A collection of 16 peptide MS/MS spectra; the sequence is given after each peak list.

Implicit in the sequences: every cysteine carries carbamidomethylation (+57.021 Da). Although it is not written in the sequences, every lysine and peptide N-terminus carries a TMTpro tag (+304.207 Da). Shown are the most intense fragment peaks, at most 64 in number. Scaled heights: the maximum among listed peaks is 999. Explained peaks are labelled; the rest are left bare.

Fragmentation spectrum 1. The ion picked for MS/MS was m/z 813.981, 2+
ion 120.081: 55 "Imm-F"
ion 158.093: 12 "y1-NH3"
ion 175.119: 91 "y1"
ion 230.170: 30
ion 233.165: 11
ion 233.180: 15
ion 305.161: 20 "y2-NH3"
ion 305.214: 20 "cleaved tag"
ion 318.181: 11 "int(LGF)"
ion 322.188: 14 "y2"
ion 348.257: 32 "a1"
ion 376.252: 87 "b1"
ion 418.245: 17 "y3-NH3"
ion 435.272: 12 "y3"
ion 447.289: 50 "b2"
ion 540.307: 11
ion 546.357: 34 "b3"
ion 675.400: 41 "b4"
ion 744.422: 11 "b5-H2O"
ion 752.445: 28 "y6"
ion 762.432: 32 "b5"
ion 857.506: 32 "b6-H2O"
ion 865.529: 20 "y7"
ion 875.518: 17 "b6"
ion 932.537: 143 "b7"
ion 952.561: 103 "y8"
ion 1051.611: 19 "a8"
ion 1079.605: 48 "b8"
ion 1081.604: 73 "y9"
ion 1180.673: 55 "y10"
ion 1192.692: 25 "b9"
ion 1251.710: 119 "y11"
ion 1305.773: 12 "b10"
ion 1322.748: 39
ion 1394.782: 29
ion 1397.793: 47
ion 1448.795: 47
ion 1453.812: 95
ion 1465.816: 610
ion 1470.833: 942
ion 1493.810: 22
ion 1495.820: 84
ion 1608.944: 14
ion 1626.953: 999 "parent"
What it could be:
  AAVESLGFILFR [0.99]
Modified residues: only the fixed ones

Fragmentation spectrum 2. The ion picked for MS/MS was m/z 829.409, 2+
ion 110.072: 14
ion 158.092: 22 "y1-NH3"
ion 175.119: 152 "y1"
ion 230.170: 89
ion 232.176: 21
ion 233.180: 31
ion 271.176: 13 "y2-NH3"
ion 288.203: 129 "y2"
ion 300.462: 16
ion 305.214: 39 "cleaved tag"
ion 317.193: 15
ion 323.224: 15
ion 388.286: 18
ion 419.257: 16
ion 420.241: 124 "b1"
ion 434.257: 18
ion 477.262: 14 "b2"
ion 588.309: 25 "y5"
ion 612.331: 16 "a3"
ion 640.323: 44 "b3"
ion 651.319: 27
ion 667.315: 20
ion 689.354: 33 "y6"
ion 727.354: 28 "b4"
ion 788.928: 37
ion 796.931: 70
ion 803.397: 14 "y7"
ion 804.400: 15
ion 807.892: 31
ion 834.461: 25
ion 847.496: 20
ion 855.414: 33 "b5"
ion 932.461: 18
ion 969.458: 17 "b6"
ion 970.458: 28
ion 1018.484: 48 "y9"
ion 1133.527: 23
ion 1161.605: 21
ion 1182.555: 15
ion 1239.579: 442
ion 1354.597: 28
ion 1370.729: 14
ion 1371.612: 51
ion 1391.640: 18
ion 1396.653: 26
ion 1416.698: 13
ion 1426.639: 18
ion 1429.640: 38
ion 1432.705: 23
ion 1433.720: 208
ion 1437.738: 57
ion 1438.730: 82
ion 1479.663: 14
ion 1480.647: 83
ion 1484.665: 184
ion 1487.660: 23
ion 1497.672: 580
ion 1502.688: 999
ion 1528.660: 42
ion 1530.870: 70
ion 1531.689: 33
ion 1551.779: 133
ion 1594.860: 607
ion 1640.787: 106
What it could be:
  DGYSQNTGNELR [0.90]
Modified residues: only the fixed ones

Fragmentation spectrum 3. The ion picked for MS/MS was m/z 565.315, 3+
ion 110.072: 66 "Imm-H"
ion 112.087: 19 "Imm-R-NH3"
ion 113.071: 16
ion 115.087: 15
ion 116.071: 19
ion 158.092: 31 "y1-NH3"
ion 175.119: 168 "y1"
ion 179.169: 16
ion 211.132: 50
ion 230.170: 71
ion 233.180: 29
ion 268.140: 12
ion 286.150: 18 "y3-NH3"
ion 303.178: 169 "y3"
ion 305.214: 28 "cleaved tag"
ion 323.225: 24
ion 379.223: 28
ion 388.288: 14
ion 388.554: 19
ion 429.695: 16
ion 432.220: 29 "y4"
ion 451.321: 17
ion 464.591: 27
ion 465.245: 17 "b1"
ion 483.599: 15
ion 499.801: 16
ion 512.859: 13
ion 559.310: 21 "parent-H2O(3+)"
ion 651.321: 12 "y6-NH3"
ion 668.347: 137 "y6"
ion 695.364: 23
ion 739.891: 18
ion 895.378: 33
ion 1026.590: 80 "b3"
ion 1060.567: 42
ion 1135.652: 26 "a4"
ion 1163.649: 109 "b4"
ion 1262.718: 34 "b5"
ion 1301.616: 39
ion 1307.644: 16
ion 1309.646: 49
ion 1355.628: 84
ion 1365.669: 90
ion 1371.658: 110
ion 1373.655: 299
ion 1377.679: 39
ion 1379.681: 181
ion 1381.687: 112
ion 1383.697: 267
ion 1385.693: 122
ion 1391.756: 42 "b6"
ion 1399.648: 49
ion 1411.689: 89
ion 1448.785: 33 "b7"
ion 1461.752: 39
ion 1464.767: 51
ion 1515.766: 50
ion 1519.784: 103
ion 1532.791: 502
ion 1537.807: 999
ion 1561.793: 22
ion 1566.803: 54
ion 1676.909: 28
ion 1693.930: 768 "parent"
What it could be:
  CKEHVEGAR [0.99]
Modified residues: only the fixed ones

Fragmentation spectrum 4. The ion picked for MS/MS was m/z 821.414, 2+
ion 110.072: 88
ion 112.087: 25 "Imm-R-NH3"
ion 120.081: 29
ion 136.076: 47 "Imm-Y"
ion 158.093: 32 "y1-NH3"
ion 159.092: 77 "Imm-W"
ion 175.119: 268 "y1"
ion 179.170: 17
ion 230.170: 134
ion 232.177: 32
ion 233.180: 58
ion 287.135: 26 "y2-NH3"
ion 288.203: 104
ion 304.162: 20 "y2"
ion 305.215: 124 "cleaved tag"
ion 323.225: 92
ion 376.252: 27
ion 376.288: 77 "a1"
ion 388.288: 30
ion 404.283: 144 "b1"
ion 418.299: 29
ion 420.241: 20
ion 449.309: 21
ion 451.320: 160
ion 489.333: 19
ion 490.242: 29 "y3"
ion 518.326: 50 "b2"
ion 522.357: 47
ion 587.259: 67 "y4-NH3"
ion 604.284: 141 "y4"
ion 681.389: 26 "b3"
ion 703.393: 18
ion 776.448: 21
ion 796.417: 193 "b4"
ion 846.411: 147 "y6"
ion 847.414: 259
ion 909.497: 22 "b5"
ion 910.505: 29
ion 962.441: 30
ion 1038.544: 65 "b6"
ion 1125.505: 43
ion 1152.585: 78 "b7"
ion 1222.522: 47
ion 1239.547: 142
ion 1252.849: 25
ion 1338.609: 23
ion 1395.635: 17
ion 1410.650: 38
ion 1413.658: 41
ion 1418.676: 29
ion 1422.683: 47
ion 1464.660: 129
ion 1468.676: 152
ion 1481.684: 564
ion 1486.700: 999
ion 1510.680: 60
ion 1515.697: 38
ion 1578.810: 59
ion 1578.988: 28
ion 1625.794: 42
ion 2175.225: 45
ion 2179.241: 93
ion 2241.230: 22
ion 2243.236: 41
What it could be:
  VNYDLENWER [0.99]
Modified residues: only the fixed ones

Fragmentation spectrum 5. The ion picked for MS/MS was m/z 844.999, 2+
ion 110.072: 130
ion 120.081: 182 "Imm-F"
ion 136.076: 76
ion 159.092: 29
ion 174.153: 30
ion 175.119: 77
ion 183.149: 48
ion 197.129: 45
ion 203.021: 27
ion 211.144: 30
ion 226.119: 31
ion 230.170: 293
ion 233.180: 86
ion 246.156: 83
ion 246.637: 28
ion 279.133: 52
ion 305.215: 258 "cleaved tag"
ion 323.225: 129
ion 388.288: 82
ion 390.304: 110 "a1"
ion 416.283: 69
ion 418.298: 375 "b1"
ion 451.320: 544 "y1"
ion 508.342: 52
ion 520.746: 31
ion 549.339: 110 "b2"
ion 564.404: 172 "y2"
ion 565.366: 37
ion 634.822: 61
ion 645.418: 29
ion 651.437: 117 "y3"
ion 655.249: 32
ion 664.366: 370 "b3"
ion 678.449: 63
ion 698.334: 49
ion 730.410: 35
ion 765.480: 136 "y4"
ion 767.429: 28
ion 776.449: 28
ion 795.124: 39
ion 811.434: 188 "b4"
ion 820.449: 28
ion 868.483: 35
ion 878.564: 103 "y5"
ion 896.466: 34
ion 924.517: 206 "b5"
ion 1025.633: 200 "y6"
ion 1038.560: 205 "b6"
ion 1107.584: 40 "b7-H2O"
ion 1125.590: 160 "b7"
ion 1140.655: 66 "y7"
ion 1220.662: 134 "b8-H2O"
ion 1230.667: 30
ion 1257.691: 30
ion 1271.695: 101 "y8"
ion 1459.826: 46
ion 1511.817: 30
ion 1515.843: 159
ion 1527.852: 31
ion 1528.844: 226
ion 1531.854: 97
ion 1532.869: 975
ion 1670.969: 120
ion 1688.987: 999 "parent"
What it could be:
  LMDFLNSLK [0.99]
Modified residues: only the fixed ones

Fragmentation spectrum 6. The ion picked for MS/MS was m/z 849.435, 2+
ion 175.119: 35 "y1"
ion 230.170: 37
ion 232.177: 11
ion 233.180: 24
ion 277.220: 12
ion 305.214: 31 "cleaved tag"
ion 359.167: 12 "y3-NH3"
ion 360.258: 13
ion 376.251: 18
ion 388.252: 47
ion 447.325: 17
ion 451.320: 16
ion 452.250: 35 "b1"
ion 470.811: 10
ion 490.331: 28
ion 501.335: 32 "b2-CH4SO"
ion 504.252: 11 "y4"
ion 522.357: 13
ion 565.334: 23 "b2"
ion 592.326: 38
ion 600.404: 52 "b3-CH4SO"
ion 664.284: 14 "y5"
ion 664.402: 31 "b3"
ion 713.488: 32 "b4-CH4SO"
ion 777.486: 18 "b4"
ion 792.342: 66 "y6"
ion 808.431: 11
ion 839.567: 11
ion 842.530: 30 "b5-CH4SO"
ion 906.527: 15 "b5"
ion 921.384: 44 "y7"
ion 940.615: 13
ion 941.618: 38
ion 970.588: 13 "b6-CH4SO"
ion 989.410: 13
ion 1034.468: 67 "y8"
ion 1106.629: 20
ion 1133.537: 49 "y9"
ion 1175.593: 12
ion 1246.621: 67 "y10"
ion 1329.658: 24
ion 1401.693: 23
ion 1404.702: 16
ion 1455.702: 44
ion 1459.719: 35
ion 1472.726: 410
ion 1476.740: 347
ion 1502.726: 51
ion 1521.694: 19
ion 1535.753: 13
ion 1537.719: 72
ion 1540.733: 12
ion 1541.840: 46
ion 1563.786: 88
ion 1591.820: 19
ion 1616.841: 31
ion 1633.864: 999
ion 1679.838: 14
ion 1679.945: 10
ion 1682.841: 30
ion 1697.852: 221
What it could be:
  M(ox)LVIEQCQNSR [0.90]
Modified residues: oxidation on M1

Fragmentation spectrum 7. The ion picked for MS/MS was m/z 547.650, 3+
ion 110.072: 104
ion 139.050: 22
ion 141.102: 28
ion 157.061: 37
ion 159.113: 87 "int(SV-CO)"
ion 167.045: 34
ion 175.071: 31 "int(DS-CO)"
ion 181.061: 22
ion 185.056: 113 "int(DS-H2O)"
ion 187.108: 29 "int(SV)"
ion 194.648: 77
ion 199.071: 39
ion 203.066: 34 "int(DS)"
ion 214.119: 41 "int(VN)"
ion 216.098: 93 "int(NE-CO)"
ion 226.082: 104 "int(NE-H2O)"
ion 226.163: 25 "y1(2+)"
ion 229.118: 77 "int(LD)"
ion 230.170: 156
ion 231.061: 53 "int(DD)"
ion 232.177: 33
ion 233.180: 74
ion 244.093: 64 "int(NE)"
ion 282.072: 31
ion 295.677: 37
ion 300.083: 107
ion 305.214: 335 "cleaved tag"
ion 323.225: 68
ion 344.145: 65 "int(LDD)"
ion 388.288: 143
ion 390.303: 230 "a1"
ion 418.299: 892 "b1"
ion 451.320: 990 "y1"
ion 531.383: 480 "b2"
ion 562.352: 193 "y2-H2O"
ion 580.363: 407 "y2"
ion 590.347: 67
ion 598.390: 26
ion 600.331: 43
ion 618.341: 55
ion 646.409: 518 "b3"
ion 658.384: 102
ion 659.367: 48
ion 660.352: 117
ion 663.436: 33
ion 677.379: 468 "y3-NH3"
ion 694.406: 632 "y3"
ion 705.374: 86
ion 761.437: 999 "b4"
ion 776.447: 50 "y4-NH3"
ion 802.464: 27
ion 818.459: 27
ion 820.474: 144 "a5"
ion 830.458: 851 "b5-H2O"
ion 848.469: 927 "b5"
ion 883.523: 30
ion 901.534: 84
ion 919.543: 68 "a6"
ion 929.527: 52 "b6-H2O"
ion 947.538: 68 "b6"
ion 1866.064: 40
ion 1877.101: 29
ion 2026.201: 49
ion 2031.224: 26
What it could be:
  ILDDSVNEK [0.99]
Modified residues: only the fixed ones

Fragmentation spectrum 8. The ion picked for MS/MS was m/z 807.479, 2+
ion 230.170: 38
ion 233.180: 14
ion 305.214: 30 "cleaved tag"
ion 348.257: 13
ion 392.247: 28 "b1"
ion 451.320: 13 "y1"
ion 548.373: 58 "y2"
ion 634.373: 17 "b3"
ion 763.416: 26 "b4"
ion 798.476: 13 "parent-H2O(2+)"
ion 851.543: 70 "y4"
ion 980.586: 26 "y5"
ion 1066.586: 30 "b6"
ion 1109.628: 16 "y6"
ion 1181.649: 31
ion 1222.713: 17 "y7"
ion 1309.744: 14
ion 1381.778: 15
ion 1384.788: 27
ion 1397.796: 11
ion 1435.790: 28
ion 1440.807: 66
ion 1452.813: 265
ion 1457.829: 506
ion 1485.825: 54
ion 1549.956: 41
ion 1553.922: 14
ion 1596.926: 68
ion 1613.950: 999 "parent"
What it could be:
  SIEEFRPK [0.90]
Modified residues: only the fixed ones

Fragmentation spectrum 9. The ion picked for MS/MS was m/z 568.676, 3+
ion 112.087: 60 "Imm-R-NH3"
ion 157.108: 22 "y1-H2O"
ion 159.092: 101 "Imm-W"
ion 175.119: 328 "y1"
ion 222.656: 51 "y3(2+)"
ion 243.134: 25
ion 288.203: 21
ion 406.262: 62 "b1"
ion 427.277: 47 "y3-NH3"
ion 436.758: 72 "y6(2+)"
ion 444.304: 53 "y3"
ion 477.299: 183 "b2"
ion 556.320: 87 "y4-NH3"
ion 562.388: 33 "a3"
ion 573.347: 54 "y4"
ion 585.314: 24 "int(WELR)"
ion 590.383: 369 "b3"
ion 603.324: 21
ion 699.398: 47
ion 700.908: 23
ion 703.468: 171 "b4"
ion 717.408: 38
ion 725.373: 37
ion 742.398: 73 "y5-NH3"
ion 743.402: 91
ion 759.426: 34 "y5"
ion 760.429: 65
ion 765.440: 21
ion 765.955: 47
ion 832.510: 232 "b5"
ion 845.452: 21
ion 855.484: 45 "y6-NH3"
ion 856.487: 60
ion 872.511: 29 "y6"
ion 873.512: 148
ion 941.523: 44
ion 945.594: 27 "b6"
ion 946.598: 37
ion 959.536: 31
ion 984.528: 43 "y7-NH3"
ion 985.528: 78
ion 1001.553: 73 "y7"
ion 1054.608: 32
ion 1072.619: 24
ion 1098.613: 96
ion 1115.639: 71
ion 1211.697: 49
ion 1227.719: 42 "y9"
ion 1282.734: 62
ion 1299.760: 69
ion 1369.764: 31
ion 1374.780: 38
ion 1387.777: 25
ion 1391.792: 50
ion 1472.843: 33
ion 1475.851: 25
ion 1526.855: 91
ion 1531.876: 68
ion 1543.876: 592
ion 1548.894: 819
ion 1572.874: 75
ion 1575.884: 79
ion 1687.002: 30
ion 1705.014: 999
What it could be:
  TALLELWELRR [0.99]
Modified residues: only the fixed ones

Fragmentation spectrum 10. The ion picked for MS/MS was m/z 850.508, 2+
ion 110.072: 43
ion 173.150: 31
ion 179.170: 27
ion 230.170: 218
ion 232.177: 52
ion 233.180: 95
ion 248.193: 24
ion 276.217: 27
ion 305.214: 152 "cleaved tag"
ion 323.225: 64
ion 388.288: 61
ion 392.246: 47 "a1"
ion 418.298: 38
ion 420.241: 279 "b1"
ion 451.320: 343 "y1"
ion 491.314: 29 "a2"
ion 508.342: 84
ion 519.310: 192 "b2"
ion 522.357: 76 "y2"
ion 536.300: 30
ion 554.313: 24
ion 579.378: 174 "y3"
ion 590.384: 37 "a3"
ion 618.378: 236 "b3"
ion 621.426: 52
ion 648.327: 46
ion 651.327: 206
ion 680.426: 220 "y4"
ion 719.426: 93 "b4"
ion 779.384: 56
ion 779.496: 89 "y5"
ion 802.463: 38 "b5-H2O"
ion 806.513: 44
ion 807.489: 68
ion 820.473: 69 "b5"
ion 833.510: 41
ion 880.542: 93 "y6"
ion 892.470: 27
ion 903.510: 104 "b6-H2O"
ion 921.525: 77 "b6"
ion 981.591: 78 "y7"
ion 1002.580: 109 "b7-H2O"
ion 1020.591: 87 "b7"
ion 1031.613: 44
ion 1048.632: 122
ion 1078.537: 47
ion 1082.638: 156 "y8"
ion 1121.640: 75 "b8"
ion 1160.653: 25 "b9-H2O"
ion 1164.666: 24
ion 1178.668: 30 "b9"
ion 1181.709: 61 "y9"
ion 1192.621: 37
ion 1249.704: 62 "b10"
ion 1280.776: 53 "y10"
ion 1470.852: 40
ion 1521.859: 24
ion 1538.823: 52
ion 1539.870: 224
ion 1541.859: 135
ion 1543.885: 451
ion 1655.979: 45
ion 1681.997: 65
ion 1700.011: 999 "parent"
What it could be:
  DVVTTTVTGAK [0.99]
Modified residues: only the fixed ones

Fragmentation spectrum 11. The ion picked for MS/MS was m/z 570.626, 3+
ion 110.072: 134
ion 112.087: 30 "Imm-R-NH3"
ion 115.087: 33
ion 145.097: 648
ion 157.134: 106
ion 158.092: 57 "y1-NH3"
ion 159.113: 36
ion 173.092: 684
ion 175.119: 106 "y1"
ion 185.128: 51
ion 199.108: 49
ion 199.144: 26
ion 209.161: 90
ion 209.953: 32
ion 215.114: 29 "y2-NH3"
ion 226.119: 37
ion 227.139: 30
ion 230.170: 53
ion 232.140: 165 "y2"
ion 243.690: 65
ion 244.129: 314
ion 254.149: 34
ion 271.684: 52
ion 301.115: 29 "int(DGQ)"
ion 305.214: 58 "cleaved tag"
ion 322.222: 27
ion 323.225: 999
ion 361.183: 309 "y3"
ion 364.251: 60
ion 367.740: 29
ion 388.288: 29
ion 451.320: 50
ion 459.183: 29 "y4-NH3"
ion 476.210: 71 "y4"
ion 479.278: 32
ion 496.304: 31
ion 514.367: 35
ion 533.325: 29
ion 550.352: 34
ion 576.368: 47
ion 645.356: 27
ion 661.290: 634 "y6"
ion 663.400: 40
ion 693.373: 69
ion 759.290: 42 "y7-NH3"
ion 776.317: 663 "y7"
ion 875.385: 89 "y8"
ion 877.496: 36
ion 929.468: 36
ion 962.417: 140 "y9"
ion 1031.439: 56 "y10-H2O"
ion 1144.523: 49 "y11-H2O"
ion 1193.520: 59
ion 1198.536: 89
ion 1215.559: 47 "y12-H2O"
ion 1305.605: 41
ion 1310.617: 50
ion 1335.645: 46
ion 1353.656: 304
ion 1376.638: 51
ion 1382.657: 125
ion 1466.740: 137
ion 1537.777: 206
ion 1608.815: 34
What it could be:
  TAALSSVDGQDEGR [0.99]
Modified residues: only the fixed ones

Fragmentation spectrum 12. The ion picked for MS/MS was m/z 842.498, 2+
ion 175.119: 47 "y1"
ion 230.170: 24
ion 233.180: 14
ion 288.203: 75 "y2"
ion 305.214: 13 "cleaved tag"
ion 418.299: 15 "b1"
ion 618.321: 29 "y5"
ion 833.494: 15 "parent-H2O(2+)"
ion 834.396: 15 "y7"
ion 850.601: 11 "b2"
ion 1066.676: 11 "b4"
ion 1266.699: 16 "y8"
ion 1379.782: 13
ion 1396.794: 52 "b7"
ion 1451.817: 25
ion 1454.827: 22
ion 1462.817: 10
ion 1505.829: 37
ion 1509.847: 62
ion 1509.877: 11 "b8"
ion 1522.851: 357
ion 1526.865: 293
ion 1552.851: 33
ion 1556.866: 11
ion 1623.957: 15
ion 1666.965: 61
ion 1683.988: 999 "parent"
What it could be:
  LKSENSEIR [0.90]
Modified residues: only the fixed ones

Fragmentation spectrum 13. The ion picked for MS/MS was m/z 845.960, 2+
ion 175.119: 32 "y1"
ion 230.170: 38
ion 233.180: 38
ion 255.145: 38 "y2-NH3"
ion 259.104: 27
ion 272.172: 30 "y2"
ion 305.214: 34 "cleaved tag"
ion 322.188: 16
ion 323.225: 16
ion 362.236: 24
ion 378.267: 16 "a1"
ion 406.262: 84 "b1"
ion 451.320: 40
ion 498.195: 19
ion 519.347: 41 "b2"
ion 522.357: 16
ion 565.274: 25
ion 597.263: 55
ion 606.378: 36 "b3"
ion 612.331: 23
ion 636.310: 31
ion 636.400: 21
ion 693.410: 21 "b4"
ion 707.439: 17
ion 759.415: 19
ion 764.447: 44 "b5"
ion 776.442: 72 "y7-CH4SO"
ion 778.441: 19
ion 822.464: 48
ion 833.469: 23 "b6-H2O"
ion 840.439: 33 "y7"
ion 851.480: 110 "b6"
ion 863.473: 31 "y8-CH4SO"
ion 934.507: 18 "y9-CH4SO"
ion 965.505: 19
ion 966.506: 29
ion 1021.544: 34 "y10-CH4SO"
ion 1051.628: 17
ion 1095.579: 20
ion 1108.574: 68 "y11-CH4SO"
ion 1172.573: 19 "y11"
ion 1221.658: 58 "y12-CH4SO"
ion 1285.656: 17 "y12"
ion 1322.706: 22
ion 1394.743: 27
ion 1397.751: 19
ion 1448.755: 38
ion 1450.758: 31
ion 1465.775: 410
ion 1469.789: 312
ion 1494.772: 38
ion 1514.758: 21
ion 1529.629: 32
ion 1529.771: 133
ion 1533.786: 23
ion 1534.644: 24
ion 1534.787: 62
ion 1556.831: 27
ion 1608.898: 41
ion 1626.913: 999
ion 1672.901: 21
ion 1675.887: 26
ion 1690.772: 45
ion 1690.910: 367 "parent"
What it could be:
  TLSSASPPNM(ox)LPR [0.90]
Modified residues: oxidation on M10

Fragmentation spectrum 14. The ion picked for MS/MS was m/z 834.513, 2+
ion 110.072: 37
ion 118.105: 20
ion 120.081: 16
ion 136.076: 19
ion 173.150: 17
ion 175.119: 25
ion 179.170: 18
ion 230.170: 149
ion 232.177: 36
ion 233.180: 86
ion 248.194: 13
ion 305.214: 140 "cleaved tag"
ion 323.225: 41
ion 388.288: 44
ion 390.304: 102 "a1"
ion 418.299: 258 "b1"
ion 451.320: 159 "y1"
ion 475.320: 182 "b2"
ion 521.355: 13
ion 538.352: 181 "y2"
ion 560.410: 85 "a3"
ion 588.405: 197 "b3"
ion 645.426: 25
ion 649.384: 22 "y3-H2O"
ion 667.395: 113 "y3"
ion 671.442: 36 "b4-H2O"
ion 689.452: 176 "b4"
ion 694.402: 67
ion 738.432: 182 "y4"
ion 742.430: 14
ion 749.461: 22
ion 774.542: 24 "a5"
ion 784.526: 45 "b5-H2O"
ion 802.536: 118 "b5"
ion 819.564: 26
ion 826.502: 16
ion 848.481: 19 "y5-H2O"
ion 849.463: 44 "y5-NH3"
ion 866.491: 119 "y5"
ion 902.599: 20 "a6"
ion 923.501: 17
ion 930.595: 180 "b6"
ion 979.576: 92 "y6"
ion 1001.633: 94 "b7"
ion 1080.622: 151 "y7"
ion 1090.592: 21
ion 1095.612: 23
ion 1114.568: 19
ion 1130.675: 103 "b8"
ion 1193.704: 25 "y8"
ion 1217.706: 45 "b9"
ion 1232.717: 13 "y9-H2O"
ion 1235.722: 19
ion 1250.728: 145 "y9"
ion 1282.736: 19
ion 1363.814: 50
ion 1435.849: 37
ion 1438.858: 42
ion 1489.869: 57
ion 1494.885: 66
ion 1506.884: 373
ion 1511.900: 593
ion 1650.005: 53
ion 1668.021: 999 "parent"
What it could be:
  LGITLQAESK [0.99]
Modified residues: only the fixed ones

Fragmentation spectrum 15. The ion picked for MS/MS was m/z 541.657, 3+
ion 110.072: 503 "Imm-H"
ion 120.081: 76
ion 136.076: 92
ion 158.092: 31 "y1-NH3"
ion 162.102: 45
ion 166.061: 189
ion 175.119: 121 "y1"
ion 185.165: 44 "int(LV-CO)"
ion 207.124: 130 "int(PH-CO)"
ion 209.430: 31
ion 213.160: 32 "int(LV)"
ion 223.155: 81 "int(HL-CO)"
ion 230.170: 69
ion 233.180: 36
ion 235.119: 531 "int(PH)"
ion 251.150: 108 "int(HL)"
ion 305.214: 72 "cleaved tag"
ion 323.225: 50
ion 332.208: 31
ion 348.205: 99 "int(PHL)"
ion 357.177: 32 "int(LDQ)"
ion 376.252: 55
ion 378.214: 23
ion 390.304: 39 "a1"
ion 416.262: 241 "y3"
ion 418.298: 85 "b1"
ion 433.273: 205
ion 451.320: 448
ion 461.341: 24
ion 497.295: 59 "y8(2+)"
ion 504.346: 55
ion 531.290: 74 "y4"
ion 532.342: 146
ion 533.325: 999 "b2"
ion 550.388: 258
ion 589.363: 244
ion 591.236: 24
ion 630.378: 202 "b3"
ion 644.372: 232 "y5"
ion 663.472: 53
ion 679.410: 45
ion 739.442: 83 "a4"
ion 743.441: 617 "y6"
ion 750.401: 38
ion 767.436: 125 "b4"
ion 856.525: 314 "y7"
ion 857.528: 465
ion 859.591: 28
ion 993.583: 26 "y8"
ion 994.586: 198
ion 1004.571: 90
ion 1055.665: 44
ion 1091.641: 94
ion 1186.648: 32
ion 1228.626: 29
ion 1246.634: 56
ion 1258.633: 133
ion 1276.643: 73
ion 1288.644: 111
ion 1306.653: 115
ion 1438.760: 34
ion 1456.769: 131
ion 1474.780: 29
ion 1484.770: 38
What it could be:
  LDPHLVLDQLR [0.99]
Modified residues: only the fixed ones

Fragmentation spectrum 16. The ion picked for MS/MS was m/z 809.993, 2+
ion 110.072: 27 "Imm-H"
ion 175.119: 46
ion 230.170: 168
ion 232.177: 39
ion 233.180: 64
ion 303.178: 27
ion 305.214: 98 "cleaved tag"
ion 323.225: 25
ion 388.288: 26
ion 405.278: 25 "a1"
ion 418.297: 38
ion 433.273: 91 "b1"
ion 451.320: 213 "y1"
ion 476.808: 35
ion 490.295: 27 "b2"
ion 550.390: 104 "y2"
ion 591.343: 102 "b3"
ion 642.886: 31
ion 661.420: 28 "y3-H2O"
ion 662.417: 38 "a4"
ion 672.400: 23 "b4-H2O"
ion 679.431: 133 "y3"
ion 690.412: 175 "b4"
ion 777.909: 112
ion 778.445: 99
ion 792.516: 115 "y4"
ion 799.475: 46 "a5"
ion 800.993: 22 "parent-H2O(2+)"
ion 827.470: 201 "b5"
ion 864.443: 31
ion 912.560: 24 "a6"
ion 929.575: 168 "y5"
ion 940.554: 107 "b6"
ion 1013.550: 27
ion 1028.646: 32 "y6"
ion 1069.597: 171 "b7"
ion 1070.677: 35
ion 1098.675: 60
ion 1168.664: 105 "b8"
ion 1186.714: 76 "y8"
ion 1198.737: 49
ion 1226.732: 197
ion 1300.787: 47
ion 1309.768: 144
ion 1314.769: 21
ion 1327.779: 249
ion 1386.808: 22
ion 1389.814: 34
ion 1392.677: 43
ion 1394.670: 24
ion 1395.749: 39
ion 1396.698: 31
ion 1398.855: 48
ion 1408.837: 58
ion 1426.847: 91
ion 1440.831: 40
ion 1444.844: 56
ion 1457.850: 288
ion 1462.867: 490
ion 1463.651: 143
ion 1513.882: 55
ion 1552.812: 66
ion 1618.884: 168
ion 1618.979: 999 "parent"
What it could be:
  QGTVHLEVK [0.99]
Modified residues: only the fixed ones

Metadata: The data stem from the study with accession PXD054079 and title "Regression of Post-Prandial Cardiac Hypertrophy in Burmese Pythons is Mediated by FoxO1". The biological source of the sample is Python bivittatus. Protease for the digest: trypsin. Spectrometer: Q Exactive HF-X. Multiply charged fragments may be listed at their singly charged m/z, since the data were charge-deconvoluted.